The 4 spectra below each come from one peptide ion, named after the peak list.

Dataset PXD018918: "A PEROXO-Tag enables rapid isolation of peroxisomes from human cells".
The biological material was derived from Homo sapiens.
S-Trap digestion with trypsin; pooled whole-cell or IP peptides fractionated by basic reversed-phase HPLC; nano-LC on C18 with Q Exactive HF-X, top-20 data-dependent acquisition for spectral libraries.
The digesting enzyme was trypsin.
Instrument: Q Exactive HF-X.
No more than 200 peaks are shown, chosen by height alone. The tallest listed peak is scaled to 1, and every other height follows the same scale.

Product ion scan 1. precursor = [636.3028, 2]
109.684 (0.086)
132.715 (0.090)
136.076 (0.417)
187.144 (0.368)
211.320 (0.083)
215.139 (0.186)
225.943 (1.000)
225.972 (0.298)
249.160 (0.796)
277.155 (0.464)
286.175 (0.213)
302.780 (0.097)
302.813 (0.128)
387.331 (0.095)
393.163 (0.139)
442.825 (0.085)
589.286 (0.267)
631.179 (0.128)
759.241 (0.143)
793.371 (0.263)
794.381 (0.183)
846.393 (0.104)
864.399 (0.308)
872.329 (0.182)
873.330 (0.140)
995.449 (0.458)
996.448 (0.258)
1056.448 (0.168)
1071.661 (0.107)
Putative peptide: YIMAGFPVC[Methylthio]PK, firm, 99%
Error: -0.2 ppm; Share of listed intensity explained: 49%; Cleavages seen: 5 of 10; Protein match: 2',5'-phosphodiesterase 12 (PDE12, Q6L8Q7)
Matched peaks: 136.076: immonium Y | 249.160: a(2) | 277.155: b(2) | 393.163: y(3) | 589.286: y(5) | 793.371: y(7) | 794.381: y(7) isotope | 864.399: y(8) | 995.449: y(9) | 996.448: y(9) isotope

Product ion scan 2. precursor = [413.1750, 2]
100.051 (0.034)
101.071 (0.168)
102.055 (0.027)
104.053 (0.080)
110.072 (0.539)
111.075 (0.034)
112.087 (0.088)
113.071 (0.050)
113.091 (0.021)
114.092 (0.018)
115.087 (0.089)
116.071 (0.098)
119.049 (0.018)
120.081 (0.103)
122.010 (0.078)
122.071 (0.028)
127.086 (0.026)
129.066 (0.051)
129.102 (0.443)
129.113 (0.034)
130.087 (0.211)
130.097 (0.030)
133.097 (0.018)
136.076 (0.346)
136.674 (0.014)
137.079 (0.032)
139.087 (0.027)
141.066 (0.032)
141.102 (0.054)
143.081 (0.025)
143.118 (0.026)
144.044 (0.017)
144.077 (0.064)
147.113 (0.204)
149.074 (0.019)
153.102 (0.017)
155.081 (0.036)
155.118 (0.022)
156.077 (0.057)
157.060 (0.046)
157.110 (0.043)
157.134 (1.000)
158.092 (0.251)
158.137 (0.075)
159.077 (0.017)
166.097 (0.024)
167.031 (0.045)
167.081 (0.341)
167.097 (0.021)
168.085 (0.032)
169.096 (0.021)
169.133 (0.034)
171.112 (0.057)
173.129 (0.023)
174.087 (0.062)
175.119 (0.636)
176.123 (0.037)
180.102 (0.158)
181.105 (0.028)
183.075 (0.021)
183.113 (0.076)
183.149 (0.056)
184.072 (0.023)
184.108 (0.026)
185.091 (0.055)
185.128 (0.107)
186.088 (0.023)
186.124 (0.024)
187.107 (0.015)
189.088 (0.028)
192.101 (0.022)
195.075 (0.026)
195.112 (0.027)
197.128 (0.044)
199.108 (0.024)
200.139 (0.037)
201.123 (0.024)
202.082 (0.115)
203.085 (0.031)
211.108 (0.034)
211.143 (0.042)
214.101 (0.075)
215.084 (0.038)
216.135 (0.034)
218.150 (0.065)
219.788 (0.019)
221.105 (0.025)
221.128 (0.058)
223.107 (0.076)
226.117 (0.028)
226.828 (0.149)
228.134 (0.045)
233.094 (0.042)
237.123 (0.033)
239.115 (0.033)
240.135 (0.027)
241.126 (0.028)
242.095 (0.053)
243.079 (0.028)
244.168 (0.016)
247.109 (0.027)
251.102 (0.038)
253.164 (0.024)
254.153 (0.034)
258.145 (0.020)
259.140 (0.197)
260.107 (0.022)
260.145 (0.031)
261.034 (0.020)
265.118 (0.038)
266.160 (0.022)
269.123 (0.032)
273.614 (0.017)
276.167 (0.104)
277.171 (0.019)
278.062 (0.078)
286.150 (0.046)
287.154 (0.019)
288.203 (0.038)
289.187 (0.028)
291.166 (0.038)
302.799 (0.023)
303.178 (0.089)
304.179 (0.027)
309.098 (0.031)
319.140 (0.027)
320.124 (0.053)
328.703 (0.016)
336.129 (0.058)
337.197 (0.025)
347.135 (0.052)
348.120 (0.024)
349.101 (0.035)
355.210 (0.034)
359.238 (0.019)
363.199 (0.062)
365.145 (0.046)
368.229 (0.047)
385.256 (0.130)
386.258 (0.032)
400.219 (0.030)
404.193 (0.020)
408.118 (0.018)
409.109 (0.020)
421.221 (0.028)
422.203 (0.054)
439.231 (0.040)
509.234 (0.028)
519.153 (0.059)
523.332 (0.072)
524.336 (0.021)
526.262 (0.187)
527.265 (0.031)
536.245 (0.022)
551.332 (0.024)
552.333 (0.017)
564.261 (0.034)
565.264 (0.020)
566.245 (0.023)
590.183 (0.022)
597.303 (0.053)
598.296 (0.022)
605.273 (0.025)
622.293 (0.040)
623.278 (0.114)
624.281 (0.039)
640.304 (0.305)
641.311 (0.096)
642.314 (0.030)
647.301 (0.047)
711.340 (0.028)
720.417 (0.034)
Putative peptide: QMC[Methylthio]QAAK, good, 90%
Error: +1.4 ppm; Share of listed intensity explained: 13%; Cleavages seen: 5 of 6; Protein match: Exosome RNA helicase MTR4 (MTREX, P42285)
Matched peaks: 101.071: a(1) | 104.053: immonium M | 129.102: y(1)-H2O | 130.087: y(1)-NH3 | 147.113: y(1) | 200.139: y(2)-H2O | 201.123: y(2)-NH3 | 218.150: y(2) | 242.095: b(2)-H2O | 243.079: b(2)-NH3 | 260.107: b(2) | 289.187: y(3) | 400.219: y(4)-NH3 | 409.109: b(3) | 519.153: b(4)-H2O | 566.245: y(5) | 590.183: b(5)-H2O

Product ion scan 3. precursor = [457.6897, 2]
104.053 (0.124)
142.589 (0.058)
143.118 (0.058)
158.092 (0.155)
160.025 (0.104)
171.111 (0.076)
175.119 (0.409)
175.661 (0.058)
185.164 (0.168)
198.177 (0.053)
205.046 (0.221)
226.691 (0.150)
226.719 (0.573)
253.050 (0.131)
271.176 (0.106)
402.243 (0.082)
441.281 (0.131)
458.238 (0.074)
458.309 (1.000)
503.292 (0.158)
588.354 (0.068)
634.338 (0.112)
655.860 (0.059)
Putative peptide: MC[Methylthio]MTLGGR, firm, 98%
Error: +0.7 ppm; Share of listed intensity explained: 28%; Cleavages seen: 4 of 7; Protein match: Mitochondrial inner membrane m-AAA protease component AFG3L2 (AFG3L2, Q9Y4W6)
Matched peaks: 104.053: immonium M | 158.092: y(1)-NH3 | 175.119: y(1) | 253.050: a(2) | 402.243: y(4) | 503.292: y(5) | 634.338: y(6)

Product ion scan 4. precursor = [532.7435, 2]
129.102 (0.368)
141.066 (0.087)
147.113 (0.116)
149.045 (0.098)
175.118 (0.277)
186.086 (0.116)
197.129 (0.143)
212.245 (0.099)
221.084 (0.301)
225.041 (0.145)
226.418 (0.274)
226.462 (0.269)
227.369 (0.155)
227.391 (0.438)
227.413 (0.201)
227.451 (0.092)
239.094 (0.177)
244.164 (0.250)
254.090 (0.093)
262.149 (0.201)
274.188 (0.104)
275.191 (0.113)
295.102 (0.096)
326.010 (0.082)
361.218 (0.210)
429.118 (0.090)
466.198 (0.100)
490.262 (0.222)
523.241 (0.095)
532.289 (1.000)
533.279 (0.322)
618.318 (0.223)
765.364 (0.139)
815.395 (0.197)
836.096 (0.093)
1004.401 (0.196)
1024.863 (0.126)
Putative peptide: ANNM[Oxidation]QEVSR, firm, 99%
Error: +0.7 ppm; Share of listed intensity explained: 22%; Cleavages seen: 7 of 8; Protein match: Mitochondrial disaggregase (CLPB, Q9H078)
Matched peaks: 175.118: y(1) | 186.086: b(2) | 262.149: y(2) | 361.218: y(3) | 490.262: y(4) | 618.318: y(5) | 765.364: y(6) | 815.395: y(7)-CH4SO